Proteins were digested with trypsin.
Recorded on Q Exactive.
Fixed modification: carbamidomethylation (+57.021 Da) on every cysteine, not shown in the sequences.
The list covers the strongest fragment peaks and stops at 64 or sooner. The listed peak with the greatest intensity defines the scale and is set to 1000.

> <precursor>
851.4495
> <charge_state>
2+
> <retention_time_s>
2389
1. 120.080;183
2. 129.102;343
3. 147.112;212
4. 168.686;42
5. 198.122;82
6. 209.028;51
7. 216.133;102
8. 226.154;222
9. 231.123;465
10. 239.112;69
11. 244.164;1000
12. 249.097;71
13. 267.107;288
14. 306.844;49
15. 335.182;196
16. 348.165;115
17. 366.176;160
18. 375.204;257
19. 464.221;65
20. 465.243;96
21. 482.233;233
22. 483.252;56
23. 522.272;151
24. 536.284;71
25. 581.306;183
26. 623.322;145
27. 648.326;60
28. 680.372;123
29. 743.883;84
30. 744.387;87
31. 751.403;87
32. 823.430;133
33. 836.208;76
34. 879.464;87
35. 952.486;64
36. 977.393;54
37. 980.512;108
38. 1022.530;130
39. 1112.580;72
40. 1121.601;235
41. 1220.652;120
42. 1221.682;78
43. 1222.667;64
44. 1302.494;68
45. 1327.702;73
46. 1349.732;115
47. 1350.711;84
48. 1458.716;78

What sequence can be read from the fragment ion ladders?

At charge 2+, a precursor m/z of 851.4495 gives a neutral mass of 1700.884 Da.

y ions: C-terminus first, starting mass water plus a proton (19.018):
y1 147.112: +128.094 = K
y2 244.164: +97.052 = P
y3 375.204: +131.040 = M
y4 522.272: +147.068 = F
y5 623.322: +101.050 = T
y7 823.430: +200.108 = maybe L/I + S, or T + V; order not shown
y9 1022.530: +199.100 = maybe A + Q; order not shown
y10 1121.601: +99.071 = V
y11 1220.652: +99.051 = V
How far from the last y ion to MH+? 481.24 = residues left unassigned

b ions: N-terminus first, starting mass one proton (1.007):
b2 216.133: +215.126 = maybe K + S; order not shown
b4 482.233: +266.100 = maybe E + H; order not shown
b5 581.306: +99.073 = V
b6 680.372: +99.066 = V
b7 751.403: +71.031 = A
b8 879.464: +128.061 = Q
b9 980.512: +101.048 = T
b ion 1327.702: +347.190 = residues left unassigned
From the final b ion to the whole peptide (MH+ minus water): 356.18 = residues left unassigned

b 980.512 plus y 623.322 differs from the neutral mass plus two protons by 99.06 = V

Together the steps give <gap 215.126><gap 266.100>VVAQTVTFMPK, with each open stretch written as its mass.

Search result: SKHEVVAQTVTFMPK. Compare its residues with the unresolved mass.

Gap 215.126 -> SK (215.127)
Gap 266.100 -> HE (266.102)
Total: 1700.892 Da calculated, 1700.884 Da from the precursor.

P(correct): 99%
Marked peaks: 120.080 = immonium F, 129.102 = y1-18, 147.112 = y1, 198.122 = b2-18, 216.133 = b2, 226.154 = y2-18, 239.112 = int(HE-28), 244.164 = y2, 249.097 = int(HE-18), 267.107 = int(HE), 335.182 = b3-18, 348.165 = int(HEV-18), 366.176 = int(HEV), 375.204 = y3, 464.221 = b4-18, 465.243 = int(HEVV), 482.233 = b4, 522.272 = y4, 581.306 = b5, 623.322 = y5, 680.372 = b6, 743.883 = y13^2+, 744.387 = y13^2+ isotope, 751.403 = b7, 823.430 = y7, 879.464 = b8, 980.512 = b9, 1022.530 = y9, 1121.601 = y10, 1220.652 = y11, 1327.702 = b12, 1349.732 = y12, 1458.716 = b13